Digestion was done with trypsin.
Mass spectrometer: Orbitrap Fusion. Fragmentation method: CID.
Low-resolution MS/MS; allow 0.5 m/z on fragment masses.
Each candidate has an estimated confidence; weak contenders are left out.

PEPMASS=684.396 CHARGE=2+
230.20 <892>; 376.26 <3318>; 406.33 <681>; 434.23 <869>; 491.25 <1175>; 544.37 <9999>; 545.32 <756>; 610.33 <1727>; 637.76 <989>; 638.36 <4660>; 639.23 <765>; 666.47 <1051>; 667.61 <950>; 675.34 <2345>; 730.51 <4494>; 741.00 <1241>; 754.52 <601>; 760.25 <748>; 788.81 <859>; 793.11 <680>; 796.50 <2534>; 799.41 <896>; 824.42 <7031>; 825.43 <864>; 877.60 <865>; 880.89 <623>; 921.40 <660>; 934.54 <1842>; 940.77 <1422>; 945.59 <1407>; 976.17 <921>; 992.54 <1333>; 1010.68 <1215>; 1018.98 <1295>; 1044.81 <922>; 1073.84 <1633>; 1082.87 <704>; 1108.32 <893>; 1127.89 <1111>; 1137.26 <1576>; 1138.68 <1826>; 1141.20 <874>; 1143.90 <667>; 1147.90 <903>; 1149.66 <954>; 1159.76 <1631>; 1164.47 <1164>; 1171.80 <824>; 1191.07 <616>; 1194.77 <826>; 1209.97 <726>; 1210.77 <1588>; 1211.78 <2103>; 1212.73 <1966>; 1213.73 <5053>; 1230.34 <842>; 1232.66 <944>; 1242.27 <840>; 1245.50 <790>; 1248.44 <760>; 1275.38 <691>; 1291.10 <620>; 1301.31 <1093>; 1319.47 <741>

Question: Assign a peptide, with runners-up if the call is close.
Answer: (tmt)-GFGFWPAK(tmt) 99%

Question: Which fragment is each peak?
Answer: y1 (376.26) | a2 (406.33) | b2 (434.23) | b3 (491.25) | y3 (544.37) | y3 iso1 (545.32) | a4 (610.33) | b4 (638.36) | b4 iso1 (639.23) | prec-H2O++ (675.34) | y4 (730.51) | b5 (824.42) | b5 iso1 (825.43) | y5 (877.60) | b6 (921.40) | y6 (934.54) | b7 (992.54)

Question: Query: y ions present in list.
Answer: y1, y3, y4, y5 and y6.

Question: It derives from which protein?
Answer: Zinc finger MYND domain-containing protein 11 (ZMYND11, Q15326), residues 290 to 297.

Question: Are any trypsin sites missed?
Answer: There are none.